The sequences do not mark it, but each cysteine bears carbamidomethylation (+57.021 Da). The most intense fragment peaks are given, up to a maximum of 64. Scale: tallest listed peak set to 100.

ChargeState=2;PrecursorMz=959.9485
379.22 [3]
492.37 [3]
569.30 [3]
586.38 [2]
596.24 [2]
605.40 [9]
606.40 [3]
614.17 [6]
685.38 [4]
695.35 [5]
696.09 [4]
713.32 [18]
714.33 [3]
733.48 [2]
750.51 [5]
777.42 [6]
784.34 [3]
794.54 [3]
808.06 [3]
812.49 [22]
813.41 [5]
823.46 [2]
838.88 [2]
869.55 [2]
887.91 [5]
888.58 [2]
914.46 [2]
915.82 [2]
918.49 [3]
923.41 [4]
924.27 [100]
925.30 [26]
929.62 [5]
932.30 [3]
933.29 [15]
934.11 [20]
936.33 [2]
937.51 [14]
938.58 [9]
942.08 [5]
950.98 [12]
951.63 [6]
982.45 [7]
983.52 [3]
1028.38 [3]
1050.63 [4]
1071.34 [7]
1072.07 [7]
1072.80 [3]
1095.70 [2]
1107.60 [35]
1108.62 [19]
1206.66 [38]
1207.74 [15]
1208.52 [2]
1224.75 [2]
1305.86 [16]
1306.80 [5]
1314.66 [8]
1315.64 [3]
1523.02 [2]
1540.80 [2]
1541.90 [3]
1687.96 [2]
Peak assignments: 379.22: y3 | 492.37: y4 | 586.38: a6 | 596.24: b6-H2O | 605.40: y5 | 606.40: y5 13C | 614.17: b6 | 685.38: a7 | 695.35: b7-H2O | 713.32: b7 | 714.33: b7 13C | 750.51: y14^2 | 777.42: y7 | 784.34: a8 | 808.06: y15^2 | 812.49: b8 | 813.41: b8 13C | 887.91: y16^2 | 937.51: y8 | 938.58: y8 13C | 950.98: parent-H2O^2 | 982.45: b10 | 983.52: b10 13C | 1050.63: y9 | 1107.60: y10 | 1108.62: y10 13C | 1206.66: y11 | 1207.74: y11 13C | 1305.86: y12 | 1306.80: y12 13C | 1314.66: b13 | 1315.64: b13 13C | 1540.80: b15 | 1541.90: b15 13C
Match: GSCDGHVVGLCGDLLFGR
Confidence: 99%
PTMs: only the fixed ones
Formula: C80H127N25O26S2
Precursor error: -0.1 ppm
Matched intensity: 55%
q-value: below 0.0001
Protein: Aspartate carbamoyltransferase (pyrB, A0AAC9W2I9)
Location: 149-166

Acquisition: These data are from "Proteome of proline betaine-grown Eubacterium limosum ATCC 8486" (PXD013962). Source species: Eubacterium limosum. Sample conditions: strain: ATCC 8486; material: cells; medium: defined medium with 50 mM proline betaine; treatment: growth substrate proline betaine. The peptides come from proteins digested with trypsin. Recorded on Orbitrap Fusion. MS2 resolution: low (0.5 m/z tolerance).